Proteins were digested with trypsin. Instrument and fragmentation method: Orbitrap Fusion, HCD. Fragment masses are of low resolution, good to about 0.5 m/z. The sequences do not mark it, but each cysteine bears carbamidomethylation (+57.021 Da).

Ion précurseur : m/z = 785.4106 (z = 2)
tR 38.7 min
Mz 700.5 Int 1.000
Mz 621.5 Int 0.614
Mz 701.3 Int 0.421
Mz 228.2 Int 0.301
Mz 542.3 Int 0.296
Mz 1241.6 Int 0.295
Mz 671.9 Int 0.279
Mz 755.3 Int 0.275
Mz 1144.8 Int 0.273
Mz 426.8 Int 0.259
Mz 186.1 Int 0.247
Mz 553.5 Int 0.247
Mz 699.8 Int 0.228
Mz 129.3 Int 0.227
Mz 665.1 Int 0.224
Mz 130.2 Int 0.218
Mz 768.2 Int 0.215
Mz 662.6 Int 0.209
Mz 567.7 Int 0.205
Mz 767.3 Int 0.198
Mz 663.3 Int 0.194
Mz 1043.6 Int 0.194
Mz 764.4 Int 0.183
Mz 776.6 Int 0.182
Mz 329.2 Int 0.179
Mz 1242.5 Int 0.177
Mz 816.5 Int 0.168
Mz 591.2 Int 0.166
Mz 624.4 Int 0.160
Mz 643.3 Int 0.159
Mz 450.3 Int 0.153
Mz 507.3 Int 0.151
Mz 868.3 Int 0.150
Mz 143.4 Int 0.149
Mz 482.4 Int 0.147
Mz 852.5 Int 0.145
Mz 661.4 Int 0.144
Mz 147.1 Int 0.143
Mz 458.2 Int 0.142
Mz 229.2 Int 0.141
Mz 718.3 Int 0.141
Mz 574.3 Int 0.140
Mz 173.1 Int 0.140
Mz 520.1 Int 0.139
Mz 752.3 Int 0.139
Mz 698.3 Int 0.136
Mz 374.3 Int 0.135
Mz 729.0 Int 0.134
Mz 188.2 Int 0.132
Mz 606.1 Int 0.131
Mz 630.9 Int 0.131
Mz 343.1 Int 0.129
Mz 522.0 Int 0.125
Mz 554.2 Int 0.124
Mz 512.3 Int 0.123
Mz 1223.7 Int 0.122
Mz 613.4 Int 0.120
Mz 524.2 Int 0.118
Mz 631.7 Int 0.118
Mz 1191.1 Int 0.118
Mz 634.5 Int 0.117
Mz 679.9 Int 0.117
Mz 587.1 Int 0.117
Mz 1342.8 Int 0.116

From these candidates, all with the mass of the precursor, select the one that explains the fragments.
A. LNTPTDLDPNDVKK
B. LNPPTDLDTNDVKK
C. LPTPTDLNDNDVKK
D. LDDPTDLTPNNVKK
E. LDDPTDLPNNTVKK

A, peptide LNTPTDLDPNDVKK.

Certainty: confident, 99%
Peaks accounted for: 147.1 (y1), 228.2 (b2), 329.2 (b3), 374.3 (y3), 621.5 (y11^2), 624.4 (b6-H2O), 671.9 (y12^2), 700.5 (y6), 729.0 (y13^2), 755.3 (b7), 776.6 (precursor-H2O^2), 852.5 (b8-H2O), 1043.6 (y9), 1144.8 (y10), 1223.7 (y11-H2O), 1241.6 (y11), 1242.5 (y11 13C), 1342.8 (y12)